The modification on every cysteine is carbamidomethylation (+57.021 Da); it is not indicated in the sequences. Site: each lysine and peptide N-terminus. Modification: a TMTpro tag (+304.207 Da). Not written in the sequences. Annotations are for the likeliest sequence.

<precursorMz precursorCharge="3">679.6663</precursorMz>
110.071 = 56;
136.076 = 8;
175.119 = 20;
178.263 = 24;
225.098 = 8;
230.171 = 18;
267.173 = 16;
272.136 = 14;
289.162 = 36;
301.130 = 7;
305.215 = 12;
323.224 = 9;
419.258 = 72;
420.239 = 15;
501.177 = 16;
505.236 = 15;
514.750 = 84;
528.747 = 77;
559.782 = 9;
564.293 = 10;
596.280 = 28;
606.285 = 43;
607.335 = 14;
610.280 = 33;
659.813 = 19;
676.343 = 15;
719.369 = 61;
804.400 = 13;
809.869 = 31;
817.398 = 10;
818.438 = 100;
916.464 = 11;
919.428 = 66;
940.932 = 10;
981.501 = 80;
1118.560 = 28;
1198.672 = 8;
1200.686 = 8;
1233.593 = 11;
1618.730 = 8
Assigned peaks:
- 110.071: Imm-H
- 136.076: Imm-Y
- 175.119: y1
- 272.136: y2-NH3
- 289.162: y2
- 301.130: internal HY
- 305.215: intact tag
- 419.258: b1
- 501.177: internal PCQD
- 505.236: y4
- 528.747: b6++
- 559.782: y9++
- 606.285: y5
- 610.280: b7++
- 659.813: b8++
- 676.343: b3
- 719.369: y6
- 804.400: b4
- 809.869: y13++
- 818.438: y7
- 919.428: b5
- 981.501: y8
- 1118.560: y9
- 1233.593: y10
- 1618.730: y13
Candidates:
1) NPCQDHYVLTSENR (prob. 0.99)
Molecular formula: C79[13C]7H134N24[15N]2O29S | Precursor mass error: +3.2 ppm | Explained intensity: 76% | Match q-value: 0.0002 | Protein match: EGF-containing fibulin-like extracellular matrix protein 1 (Efemp1, Q8BPB5) | Residues: 363-376 | Species: Mus musculus | Measured neutral mass: 2035.977 Da | Order not fixed by the main ion series: P2-C3, S11-E12

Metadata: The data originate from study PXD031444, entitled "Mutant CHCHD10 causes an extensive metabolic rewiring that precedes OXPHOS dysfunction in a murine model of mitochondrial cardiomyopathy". The sample was obtained from Mus musculus. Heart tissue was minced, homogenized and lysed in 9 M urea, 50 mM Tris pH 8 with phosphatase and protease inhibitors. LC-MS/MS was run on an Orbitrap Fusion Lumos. The proteins were cleaved with trypsin. The instrument was Orbitrap Fusion Lumos, and the fragmentation method was HCD.